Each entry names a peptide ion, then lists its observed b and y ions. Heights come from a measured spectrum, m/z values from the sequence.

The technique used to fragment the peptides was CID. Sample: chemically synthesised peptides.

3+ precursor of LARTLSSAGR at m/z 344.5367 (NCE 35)
175.119 -> 50 [y1]
185.128 -> 200 [b2]
195.608 -> 150 [y4^2]
232.140 -> 225 [y2]
239.124 -> 175 [y5^2]
278.184 -> 350 [b5^2]
303.178 -> 300 [y3]
321.700 -> 275 [b6^2]
365.216 -> 50 [b7^2]
390.210 -> 500 [y4]
400.735 -> 25 [b8^2]
424.241 -> 300 [y8^2]
429.246 -> 25 [b9^2]
442.277 -> 125 [b4]
459.759 -> 1000 [y9^2]
477.242 -> 425 [y5]
555.361 -> 225 [b5]
642.393 -> 75 [b6]

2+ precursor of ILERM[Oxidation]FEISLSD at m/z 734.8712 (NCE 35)
221.077 -> 60 [y2]
334.161 -> 60 [y3]
356.218 -> 20 [b3]
403.715 -> 20 [b6^2]
421.193 -> 180 [y4]
468.236 -> 40 [b7^2]
512.319 -> 40 [b4]
524.778 -> 90 [b8^2]
534.277 -> 140 [y5]
557.266 -> 30 [y9^2]
568.294 -> 380 [b9^2]
621.787 -> 70 [y10^2]
624.836 -> 400 [b10^2]
659.354 -> 580 [b5]
663.320 -> 100 [y6]
668.352 -> 1000 [b11^2]
678.329 -> 230 [y11^2]
806.423 -> 100 [b6]
810.388 -> 50 [y7]
935.466 -> 240 [b7]
957.423 -> 20 [y8]
1048.550 -> 830 [b8]
1135.582 -> 240 [b9]
1242.567 -> 20 [y10]
1248.666 -> 180 [b10]

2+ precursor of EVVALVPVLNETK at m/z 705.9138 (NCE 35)
229.118 -> 20 [b2]
328.187 -> 30 [b3]
399.224 -> 50 [b4]
491.246 -> 40 [y4]
512.308 -> 210 [b5]
591.858 -> 80 [y11^2]
604.330 -> 30 [y5]
611.376 -> 460 [b6]
641.392 -> 20 [y12^2]
800.451 -> 1000 [y7]
899.520 -> 310 [y8]
920.582 -> 30 [b9]
1012.604 -> 110 [y9]
1083.641 -> 100 [y10]
1182.709 -> 30 [y11]
1264.715 -> 10 [b12]

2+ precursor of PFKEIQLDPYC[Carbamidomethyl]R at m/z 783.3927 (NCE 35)
335.150 -> 10 [y2]
373.223 -> 50 [b3]
486.263 -> 20 [b8^2]
502.266 -> 80 [b4]
534.790 -> 10 [b9^2]
595.266 -> 1000 [y4]
597.285 -> 30 [y9^2]
615.350 -> 100 [b5]
616.322 -> 20 [b10^2]
661.332 -> 250 [y10^2]
696.337 -> 30 [b11^2]
710.293 -> 170 [y5]
734.866 -> 30 [y11^2]
743.409 -> 160 [b6]
823.377 -> 140 [y6]
856.493 -> 110 [b7]
951.435 -> 180 [y7]
971.520 -> 570 [b8]
1064.519 -> 200 [y8]
1193.562 -> 130 [y9]
1231.636 -> 10 [b10]
1321.657 -> 30 [y10]
1391.666 -> 30 [b11]

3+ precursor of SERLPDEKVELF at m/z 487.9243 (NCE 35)
166.086 -> 120 [y1]
217.082 -> 10 [b2]
279.170 -> 30 [y2]
292.164 -> 20 [b5^2]
349.677 -> 40 [b6^2]
373.183 -> 60 [b3]
414.198 -> 30 [b7^2]
478.246 -> 40 [b8^2]
527.780 -> 20 [b9^2]
583.320 -> 10 [b5]
592.301 -> 130 [b10^2]
623.346 -> 60 [y10^2]
635.376 -> 40 [y5]
648.843 -> 1000 [b11^2]
698.347 -> 30 [b6]
764.419 -> 20 [y6]
827.389 -> 40 [b7]